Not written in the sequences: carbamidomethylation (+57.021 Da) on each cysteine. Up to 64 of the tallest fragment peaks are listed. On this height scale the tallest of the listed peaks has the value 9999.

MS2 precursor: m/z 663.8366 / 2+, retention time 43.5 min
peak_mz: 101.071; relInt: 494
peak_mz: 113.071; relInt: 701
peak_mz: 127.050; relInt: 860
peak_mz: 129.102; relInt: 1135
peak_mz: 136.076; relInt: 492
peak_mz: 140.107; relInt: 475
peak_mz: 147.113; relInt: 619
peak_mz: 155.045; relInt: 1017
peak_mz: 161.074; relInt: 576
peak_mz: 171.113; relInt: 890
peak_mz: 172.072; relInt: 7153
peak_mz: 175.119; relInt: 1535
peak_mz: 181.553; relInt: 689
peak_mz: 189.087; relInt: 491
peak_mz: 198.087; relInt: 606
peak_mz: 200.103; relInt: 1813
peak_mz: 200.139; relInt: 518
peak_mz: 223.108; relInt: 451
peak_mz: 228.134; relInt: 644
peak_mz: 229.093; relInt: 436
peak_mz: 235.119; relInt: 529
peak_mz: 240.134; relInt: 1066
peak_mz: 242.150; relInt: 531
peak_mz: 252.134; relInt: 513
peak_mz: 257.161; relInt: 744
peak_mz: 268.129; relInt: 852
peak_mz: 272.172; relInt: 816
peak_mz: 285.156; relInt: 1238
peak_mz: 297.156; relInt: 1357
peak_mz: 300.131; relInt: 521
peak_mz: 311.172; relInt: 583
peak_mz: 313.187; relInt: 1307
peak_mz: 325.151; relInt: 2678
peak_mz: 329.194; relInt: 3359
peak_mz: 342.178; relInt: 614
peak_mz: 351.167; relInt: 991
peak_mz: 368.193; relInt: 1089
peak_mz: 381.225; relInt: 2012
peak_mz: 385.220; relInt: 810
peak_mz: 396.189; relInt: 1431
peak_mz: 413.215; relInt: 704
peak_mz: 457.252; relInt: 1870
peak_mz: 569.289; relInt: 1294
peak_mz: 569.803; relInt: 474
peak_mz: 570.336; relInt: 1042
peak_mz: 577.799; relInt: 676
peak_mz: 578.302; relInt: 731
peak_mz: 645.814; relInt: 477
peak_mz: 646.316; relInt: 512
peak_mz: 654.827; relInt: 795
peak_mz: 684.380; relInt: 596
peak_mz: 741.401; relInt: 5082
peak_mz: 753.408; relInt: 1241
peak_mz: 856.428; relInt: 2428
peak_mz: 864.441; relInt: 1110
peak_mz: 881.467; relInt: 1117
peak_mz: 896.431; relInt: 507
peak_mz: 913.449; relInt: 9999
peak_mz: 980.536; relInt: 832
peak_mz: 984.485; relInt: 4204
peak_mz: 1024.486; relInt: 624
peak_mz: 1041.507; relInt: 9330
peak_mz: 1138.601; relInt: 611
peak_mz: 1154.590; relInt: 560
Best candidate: GMGTVQK[Propionyl]GMPHK
Posterior probability: 0.40
Measured neutral mass: 1325.659 Da
Identified fragments:
101.071: imm. Q
129.102: y1-H2O
147.113: y1
161.074: a2
381.225: y3
569.289: y5
569.803: y10²⁺
654.827: p-H2O²⁺
753.408: y6
864.441: y7-NH3
881.467: y7
980.536: y8
1138.601: y10

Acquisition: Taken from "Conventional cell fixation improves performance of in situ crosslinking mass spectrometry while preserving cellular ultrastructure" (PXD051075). Species listed for the study: Escherichia coli and Homo sapiens. Experimental condition: strain: A549; material: cells; treatment: 4% formaldehyde fixation; dose: 1 mM labeling reagent; time: 30 min labeling; medium: Ham's F-12K with 10% FBS. The digest was prepared with trypsin. Instrument used: Orbitrap Eclipse. Fragmentation used: HCD.